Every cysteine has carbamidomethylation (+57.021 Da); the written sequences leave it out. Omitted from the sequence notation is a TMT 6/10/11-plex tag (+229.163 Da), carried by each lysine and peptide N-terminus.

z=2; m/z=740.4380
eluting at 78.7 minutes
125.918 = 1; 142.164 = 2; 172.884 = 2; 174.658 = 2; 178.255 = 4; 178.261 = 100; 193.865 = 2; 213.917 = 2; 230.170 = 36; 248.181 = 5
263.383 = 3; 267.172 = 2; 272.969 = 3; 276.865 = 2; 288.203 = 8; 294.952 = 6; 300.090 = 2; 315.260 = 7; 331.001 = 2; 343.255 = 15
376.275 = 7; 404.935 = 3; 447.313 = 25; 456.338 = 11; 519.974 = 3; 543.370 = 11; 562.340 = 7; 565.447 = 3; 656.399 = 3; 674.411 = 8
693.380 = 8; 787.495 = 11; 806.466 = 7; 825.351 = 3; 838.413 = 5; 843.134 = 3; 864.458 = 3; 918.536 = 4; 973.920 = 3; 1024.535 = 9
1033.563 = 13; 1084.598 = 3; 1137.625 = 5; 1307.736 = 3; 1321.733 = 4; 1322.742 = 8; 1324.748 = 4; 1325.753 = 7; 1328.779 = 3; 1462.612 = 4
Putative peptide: LLSMLMDAK, 0.99
Chemical formula: C60[13C]8H120N12[15N]2O17S2
Monoisotopic mass: 1478.8606 Da
Error: +0.5 ppm
Matched intensity: 47%
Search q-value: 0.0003
Precursor neutral mass: 1478.861 Da
Residues the ladder does not order: none
Labelled peaks:
376.275: y1
447.313: y2
562.340: y3
693.380: y4
806.466: y5
1024.535: y7
1137.625: y8
343.255: b1
456.338: b2
543.370: b3
674.411: b4
787.495: b5
918.536: b6
1033.563: b7
656.399: b4-H2O
315.260: a1
230.170: tag ion

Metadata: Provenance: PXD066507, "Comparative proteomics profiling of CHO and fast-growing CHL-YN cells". Taxon: Cricetulus griseus. Experimental condition: tmt channels: CHO-K1-IgG cells, CHL-YN-IgG cells, lung tissue (triplicates); fraction: 23. Protease used: trypsin. Spectra were recorded on Orbitrap Fusion Lumos using HCD fragmentation.